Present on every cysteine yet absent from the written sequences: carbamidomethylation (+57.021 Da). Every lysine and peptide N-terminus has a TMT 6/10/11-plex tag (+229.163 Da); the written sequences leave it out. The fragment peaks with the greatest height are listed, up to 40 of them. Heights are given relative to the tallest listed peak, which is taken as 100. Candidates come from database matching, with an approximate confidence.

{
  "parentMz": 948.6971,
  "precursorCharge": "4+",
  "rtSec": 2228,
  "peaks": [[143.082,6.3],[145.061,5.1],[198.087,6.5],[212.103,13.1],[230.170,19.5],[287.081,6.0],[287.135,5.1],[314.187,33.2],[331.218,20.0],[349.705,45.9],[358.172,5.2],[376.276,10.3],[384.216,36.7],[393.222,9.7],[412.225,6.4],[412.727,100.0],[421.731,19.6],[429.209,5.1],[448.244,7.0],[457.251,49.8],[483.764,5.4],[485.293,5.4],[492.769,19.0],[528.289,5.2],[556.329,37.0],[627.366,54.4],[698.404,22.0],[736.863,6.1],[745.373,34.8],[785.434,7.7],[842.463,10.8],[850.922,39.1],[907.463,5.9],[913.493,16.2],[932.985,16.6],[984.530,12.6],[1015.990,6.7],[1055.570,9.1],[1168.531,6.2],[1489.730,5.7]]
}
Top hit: TPGAAASGAAAASEDGSCGCLPNPGTFEECHRK (90%)
Monoisotopic mass: 3790.7503 Da | Precursor error: +2.4 ppm | Matched intensity: 48% | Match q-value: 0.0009 | Taxon: Mus musculus | Measured neutral mass: 3790.759 Da | Stretches of unproven order: P2-G3, A12-C18, G19-C20, P22-N23, P24-R32
Ion assignments:
- internal AA, 143.082
- internal SG, 145.061
- internal PN, 212.103
- tag ion, 230.170
- internal AASG, 287.135
- b1, 331.218
- y1, 376.276
- b3, 485.293
- b4, 556.329
- b5, 627.366
- b6, 698.404
- y10-NH3 2+, 736.863
- y10 2+, 745.373
- b7, 785.434
- b8, 842.463
- y12 2+, 850.922
- y13 2+, 907.463
- b9, 913.493
- b10, 984.530
- y15 2+, 1015.990
- b11, 1055.570
- y10, 1489.730

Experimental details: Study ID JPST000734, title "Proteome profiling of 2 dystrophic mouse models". Origin (species): Mus musculus. Sample details: strain: C57BL/6 background; material: tibialis anterior muscle; health: mixed: healthy and Duchenne muscular dystrophy models; multiplexed genotypes: wild type, mdx, mdx52 (3 mice each); fraction: IEF fraction 68. Proteins were digested with trypsin. MS instrument: Q Exactive | fragmentation: HCD.